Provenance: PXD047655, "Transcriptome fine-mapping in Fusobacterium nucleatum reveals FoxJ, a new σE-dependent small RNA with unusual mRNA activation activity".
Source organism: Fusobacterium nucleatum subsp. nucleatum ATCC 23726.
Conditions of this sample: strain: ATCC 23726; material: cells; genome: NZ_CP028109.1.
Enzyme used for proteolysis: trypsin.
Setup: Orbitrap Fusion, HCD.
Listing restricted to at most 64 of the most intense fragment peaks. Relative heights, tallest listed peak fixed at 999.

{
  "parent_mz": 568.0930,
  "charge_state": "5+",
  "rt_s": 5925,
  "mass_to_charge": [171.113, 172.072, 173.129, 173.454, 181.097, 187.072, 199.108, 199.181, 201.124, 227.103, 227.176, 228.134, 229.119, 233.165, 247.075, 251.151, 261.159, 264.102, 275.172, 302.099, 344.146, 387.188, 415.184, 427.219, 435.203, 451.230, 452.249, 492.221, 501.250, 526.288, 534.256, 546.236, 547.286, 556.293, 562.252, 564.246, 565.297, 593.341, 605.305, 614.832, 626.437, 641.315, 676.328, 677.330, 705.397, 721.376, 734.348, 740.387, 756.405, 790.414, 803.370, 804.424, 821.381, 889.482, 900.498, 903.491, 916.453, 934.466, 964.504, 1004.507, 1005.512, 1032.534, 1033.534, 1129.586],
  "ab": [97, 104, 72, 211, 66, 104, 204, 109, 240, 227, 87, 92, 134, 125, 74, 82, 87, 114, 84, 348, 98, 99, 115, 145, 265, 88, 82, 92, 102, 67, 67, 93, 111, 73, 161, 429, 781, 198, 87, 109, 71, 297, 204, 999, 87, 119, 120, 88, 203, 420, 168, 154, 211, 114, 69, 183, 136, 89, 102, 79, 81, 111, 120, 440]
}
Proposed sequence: ADDLFIPEHQLESIVPEVKEERDK
ID confidence: 50%
Other possibilities: ADDLFLPEHQLESIVPEVKEERDK 50%
These differ only by I and L, which have the same mass.
Precursor neutral mass: 2835.429 Da
Peaks accounted for for the first candidate: 565.297 (y9(2+)); 1129.586 (y9); 302.099 (b3); 676.328 (y5); 903.491 (y7); 562.252 (b5); 804.424 (y6); 1033.534 (y8 13C); 734.348 (int(PEHQLE)); 721.376 (y18(3+)); 415.184 (b4); 1032.534 (y8); 547.286 (y4); 614.832 (y10(2+)); 187.072 (b2); 387.188 (a4); 344.146 (int(DDL)); 492.221 (int(PEHQ)); 605.305 (int(PEHQL)); 452.249 (y7(2+)); 556.293 (y9-H2O(2+)); 534.256 (a5)
Probably mixed in: GNPTVEVDVILEC[Carbamidomethyl]GAK, charge 3, m/z 567.62; its peaks: 172.072 (b2); 275.172 (y3); 435.203 (y4); 564.246 (y5); 677.330 (y6); 790.414 (y7); 889.482 (y8); 1004.507 (y9)